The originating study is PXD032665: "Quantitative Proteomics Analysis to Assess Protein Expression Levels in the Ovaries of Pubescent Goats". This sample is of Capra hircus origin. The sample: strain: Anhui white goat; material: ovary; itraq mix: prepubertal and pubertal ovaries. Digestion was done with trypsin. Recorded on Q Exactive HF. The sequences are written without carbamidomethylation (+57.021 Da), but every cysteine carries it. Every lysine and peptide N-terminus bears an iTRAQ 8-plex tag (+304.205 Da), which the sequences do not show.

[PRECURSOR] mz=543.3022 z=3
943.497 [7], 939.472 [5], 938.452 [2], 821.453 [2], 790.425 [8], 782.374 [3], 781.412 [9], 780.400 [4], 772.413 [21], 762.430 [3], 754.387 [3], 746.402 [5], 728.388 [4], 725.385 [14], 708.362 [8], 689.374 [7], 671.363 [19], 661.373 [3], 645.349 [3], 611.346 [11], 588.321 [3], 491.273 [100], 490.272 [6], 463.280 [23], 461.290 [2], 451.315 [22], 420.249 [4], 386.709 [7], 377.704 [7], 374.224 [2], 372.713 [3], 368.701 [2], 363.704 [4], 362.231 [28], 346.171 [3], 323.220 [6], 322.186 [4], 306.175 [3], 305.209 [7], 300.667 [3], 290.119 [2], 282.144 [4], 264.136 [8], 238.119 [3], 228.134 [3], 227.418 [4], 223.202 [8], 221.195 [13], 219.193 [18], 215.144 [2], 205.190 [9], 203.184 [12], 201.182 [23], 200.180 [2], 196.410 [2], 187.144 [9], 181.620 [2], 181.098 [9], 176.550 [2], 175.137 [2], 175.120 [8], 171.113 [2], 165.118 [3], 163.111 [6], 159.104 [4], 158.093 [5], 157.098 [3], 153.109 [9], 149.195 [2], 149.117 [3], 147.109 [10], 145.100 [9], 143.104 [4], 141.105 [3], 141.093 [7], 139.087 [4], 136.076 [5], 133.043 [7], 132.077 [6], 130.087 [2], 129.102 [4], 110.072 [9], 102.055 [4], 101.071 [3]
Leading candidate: GEPTTLNCK
Probability: 0.99
Mods: only the fixed ones
Elemental formula: C55[13C]14H118N18[15N]2O22S
Intensity explained: 46%
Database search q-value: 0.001
Order not shown by the fragments: none
Ions assigned: [(102.055, "Imm-E"), (133.043, "Imm-C(cam)"), (228.134, "int. LN"), (305.209, "intact tag"), (306.175, "y2++"), (362.231, "b1"), (451.315, "y1"), (463.280, "a2"), (491.273, "b2"), (588.321, "b3"), (611.346, "y2"), (661.373, "a4"), (671.363, "b4-H2O"), (689.374, "b4"), (708.362, "y3-NH3"), (725.385, "y3"), (772.413, "b5-H2O"), (790.425, "b5")]